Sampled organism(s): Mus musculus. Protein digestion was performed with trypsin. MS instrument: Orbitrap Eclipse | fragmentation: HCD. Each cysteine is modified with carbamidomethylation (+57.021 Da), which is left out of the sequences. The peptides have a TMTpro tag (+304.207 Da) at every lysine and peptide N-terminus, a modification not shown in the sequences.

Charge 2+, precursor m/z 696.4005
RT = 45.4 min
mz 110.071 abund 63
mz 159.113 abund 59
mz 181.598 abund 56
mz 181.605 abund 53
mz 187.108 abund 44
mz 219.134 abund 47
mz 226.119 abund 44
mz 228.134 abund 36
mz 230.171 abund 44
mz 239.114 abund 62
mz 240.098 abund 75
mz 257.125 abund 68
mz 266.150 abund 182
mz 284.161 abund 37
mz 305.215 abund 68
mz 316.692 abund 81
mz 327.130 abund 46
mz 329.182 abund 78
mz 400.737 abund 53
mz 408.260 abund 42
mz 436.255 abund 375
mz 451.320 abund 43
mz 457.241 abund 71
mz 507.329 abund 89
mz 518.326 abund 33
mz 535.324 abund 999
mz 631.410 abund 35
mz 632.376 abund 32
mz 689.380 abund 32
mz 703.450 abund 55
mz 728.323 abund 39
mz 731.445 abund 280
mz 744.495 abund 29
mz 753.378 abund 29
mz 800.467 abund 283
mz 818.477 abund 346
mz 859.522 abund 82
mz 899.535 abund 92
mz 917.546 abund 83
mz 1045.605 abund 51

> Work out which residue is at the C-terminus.
Leucine or isoleucine (L/I)

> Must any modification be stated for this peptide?
No, none to report.

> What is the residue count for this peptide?
The peptide is 10 residues long.

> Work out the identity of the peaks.
159.11 is internal-VS-CO | 187.11 is internal-VS | 219.13 is y2 | 228.13 is internal-VQ | 257.13 is internal-QQ | 266.15 is internal-PVS-H2O | 284.16 is internal-PVS | 305.22 is tag ion | 329.18 is y3-H2O | 408.26 is a1 | 436.26 is b1 | 457.24 is y4-H2O | 507.33 is a2 | 535.32 is b2 | 632.38 is b3 | 703.45 is a4 | 731.45 is b4 | 800.47 is b5-H2O | 818.48 is b5 | 899.54 is b6-H2O | 917.55 is b6 | 1045.61 is b7

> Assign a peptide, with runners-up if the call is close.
{"MVPVSVQQSL": 0.99}

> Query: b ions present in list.
b1, b2, b3, b4, b5, b6 and b7.